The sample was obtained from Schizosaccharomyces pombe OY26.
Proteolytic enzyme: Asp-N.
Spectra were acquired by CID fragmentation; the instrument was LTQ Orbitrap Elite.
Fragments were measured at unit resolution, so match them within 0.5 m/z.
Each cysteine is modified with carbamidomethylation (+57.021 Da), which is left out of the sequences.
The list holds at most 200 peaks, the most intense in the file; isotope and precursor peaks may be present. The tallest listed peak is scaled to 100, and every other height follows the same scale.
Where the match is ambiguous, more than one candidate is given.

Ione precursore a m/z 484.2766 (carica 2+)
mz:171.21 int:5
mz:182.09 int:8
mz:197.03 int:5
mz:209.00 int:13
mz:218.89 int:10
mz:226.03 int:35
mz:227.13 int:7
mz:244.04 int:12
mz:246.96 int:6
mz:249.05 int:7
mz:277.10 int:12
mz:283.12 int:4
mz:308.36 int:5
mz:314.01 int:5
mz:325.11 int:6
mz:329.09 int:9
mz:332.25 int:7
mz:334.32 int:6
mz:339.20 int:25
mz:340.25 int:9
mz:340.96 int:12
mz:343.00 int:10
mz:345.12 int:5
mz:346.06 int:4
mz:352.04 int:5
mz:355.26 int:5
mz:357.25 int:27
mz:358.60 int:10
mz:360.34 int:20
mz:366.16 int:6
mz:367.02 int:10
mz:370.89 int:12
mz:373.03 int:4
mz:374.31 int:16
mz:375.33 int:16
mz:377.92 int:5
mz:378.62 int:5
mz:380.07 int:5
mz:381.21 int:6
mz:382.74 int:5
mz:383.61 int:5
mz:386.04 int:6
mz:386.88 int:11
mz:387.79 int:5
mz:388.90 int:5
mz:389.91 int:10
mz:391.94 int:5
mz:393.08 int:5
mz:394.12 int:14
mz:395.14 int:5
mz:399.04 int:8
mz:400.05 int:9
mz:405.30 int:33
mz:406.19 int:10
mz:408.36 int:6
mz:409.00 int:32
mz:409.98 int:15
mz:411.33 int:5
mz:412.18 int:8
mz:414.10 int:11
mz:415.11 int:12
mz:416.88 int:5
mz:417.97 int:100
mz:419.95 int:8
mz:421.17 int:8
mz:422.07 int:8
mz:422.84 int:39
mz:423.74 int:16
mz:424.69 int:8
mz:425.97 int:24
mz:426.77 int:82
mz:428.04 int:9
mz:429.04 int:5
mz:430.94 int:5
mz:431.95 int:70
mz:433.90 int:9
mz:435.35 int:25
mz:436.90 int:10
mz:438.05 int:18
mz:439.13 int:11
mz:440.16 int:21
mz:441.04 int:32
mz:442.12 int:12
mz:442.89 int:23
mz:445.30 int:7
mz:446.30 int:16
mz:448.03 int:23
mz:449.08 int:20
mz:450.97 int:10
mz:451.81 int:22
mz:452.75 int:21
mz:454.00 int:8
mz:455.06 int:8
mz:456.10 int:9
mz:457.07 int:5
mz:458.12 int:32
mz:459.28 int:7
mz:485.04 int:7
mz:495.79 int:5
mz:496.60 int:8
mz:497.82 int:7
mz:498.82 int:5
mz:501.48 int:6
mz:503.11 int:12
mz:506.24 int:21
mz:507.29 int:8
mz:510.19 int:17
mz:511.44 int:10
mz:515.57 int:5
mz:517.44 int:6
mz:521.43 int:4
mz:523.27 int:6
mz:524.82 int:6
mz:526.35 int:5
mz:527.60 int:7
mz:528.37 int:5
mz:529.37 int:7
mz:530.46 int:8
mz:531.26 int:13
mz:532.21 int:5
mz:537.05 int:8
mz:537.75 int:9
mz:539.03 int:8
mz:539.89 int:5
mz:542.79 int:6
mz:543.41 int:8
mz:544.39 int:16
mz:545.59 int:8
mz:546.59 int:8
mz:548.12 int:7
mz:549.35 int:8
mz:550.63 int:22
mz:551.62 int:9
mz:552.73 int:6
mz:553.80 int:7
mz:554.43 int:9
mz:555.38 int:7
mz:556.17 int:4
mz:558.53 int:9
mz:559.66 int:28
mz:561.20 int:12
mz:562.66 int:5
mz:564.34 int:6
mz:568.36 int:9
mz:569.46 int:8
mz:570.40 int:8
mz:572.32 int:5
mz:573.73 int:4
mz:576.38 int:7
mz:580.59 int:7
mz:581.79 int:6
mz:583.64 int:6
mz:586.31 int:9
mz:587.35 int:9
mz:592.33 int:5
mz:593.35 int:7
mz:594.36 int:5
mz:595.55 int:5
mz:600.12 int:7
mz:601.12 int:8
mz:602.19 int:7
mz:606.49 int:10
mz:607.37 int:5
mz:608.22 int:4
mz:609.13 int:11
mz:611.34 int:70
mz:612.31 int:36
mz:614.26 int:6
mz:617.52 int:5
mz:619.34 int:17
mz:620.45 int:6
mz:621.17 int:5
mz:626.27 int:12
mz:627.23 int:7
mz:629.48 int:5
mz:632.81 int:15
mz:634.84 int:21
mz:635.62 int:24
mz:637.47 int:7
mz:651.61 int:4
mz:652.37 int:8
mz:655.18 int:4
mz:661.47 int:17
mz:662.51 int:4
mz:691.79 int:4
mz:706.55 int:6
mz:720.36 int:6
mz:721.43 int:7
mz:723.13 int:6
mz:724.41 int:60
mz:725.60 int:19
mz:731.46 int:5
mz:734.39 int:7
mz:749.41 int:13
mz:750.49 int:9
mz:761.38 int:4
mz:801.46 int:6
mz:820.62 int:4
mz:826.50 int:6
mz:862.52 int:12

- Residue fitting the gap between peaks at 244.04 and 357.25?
  The residue matching the gap of 113.21 is leucine or isoleucine (L/I), residue mass 113.08.

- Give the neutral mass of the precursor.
  Take the m/z, subtract 1.00728, multiply what remains by 2, and you get 966.539 Da.

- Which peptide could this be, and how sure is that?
  DKLTKYIS
Match probability: 99%

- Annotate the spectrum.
  510.19 = y4+; 611.34 = y5+; 724.41 = y6+; 426.77 = y7++; 244.04 = b2+; 357.25 = b3+; 458.12 = b4+; 586.31 = b5+; 749.41 = b6+; 862.52 = b7+; 431.95 = b7++; 226.03 = b2-H2O+; 339.20 = b3-H2O+; 568.36 = b5-H2O+; 459.28 = b4+ 13C; 612.31 = y5+ 13C; 725.60 = y6+ 13C